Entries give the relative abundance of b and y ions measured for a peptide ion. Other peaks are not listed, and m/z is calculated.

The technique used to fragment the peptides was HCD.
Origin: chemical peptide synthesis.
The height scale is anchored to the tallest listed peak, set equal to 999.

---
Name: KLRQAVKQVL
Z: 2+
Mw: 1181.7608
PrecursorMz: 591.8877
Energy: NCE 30
mass: [132.102, 231.170, 359.229, 398.287, 412.777, 476.806, 487.324, 526.346, 527.840, 586.392, 597.383, 696.452, 824.547, 952.605]
h: [40, 40, 40, 20, 90, 519, 70, 999, 20, 10, 20, 140, 190, 30]
annotation: ["y1", "y2", "y3", "b3", "b7++", "b8++", "y4", "b4", "y9++", "y5", "b5", "b6", "b7", "b8"]

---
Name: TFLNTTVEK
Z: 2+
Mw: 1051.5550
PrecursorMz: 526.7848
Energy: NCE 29
mass: [147.113, 249.123, 276.155, 362.207, 375.224, 402.727, 476.271, 577.319, 691.362, 804.446, 951.515]
h: [190, 460, 40, 20, 40, 30, 80, 130, 480, 999, 30]
annotation: ["y1", "b2", "y2", "b3", "y3", "y7++", "y4", "y5", "y6", "y7", "y8"]

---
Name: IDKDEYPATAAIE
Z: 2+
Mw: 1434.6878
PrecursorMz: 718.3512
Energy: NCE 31
mass: [148.060, 229.118, 261.145, 357.213, 431.203, 466.722, 472.240, 517.245, 552.764, 575.304, 588.283, 601.283, 672.356, 764.346, 932.436, 1033.484, 1104.521, 1175.558]
h: [529, 130, 989, 100, 90, 70, 120, 480, 340, 130, 160, 210, 310, 659, 130, 180, 320, 999]
annotation: ["y1", "b2", "y2", "b3", "b7++", "b8++", "b4", "b9++", "b10++", "y6", "b11++", "b5", "y7", "b6", "b8", "b9", "b10", "b11"]

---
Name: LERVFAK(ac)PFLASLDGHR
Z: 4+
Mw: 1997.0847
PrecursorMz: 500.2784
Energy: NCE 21
mass: [243.134, 299.159, 342.675, 369.199, 371.533, 378.193, 428.235, 434.735, 443.761, 451.914, 484.226, 492.287, 508.270, 556.796, 565.821, 585.993, 597.310, 622.364, 629.008, 641.849, 645.372, 657.882, 677.367, 684.342, 701.398, 716.409, 755.379, 868.464, 886.515]
h: [10, 10, 20, 40, 190, 30, 20, 30, 250, 10, 60, 20, 50, 999, 40, 30, 20, 30, 70, 30, 20, 30, 20, 60, 20, 40, 60, 50, 110]
annotation: ["b2", "y5++", "y6++", "y3", "y10+++", "y7++", "y11+++", "y8++", "b7++", "y12+++", "y4", "b8++", "y9++", "y10++", "b9++", "y15+++", "y5", "b10++", "y16+++", "y11++", "b5", "b11++", "y12++", "y6", "b12++", "b6", "y7", "y8", "b7"]

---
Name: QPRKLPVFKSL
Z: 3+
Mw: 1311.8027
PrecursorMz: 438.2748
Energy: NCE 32
mass: [132.102, 219.134, 312.203, 345.713, 347.229, 382.220, 402.255, 494.297, 510.315, 547.845, 591.361, 592.879, 593.366, 623.399, 690.419, 803.503, 819.520, 966.588]
h: [516, 406, 220, 999, 450, 154, 77, 867, 406, 99, 252, 110, 373, 472, 670, 66, 99, 99]
annotation: ["y1", "y2", "b5++", "y6++", "y3", "b3", "y7++", "y4", "b4", "b9++", "b10++", "y10++", "y5", "b5", "y6", "y7", "b7", "b8"]

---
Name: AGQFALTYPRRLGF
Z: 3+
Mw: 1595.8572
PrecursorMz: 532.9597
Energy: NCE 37
mass: [129.066, 166.086, 223.108, 257.124, 373.227, 404.193, 454.759, 492.293, 505.283, 561.825, 597.343, 631.344, 648.394, 670.877, 734.907, 745.447, 763.417, 908.510, 1009.558]
h: [190, 410, 20, 140, 30, 20, 60, 30, 230, 300, 999, 10, 10, 929, 120, 20, 220, 20, 20]
annotation: ["b2", "y1", "y2", "b3", "y6++", "b4", "y7++", "y4", "y8++", "y9++", "y10++", "b11++", "y5", "y11++", "y12++", "y6", "y13++", "y7", "y8"]

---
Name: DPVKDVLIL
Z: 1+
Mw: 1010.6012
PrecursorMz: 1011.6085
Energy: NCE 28
mass: [213.087, 312.155, 440.250, 555.277, 654.346, 700.460, 767.430, 880.514, 896.582]
h: [40, 140, 230, 250, 559, 140, 749, 999, 190]
annotation: ["b2", "b3", "b4", "b5", "b6", "y6", "b7", "b8", "y8"]

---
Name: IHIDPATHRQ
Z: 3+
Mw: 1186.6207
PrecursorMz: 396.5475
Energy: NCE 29
mass: [147.076, 220.622, 251.150, 271.146, 303.178, 355.191, 412.704, 440.236, 479.261, 537.776, 541.284, 612.321, 709.374, 824.401]
h: [333, 74, 407, 74, 999, 740, 74, 259, 259, 74, 481, 148, 259, 74]
annotation: ["y1", "y3++", "b2", "y4++", "y2", "y6++", "y7++", "y3", "b4", "y9++", "y4", "y5", "y6", "y7"]

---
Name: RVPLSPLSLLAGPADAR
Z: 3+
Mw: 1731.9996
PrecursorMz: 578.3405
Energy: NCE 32
mass: [175.119, 246.156, 256.177, 265.140, 293.651, 325.703, 361.183, 382.245, 425.761, 432.220, 466.314, 482.303, 529.273, 538.845, 553.346, 574.364, 586.294, 657.331, 763.482, 770.416, 850.515, 883.500, 963.599, 970.532, 1076.683, 1204.741]
h: [60, 470, 30, 130, 40, 80, 30, 60, 180, 40, 50, 70, 360, 60, 340, 20, 999, 929, 110, 270, 300, 40, 440, 60, 30, 30]
annotation: ["y1", "y2", "b2", "y5++", "y6++", "b6++", "y3", "b7++", "b8++", "y4", "b4", "b9++", "y5", "b10++", "b5", "b11++", "y6", "y7", "b7", "y8", "b8", "y9", "b9", "y10", "b10", "b12"]

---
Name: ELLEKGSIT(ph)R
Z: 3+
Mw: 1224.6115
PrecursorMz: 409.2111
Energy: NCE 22
mass: [175.119, 235.112, 243.134, 356.133, 371.186, 435.708, 469.217, 492.250, 548.792, 556.249, 613.271, 613.356]
h: [100, 90, 460, 80, 380, 659, 50, 999, 50, 60, 140, 50]
annotation: ["y1", "y3++", "b2", "y2", "y6++", "y7++", "y3", "y8++", "y9++", "y4", "y5", "b5"]

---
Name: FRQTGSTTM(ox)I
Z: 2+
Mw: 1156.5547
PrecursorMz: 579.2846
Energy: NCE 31
mass: [132.102, 279.137, 304.177, 380.185, 432.235, 440.220, 513.737, 533.283, 590.305, 677.337, 778.384, 879.432, 1026.467]
h: [140, 999, 80, 210, 100, 120, 90, 150, 210, 290, 380, 889, 400]
annotation: ["y1", "y2", "b2", "y3", "b3", "b8++", "b9++", "b4", "b5", "b6", "b7", "b8", "b9"]

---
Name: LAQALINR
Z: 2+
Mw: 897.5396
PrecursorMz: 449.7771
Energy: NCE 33
mass: [175.119, 185.128, 289.162, 313.187, 384.224, 402.246, 497.308, 515.330, 586.367, 714.426, 785.463]
h: [470, 260, 300, 220, 70, 430, 30, 619, 999, 749, 509]
annotation: ["y1", "b2", "y2", "b3", "b4", "y3", "b5", "y4", "y5", "y6", "y7"]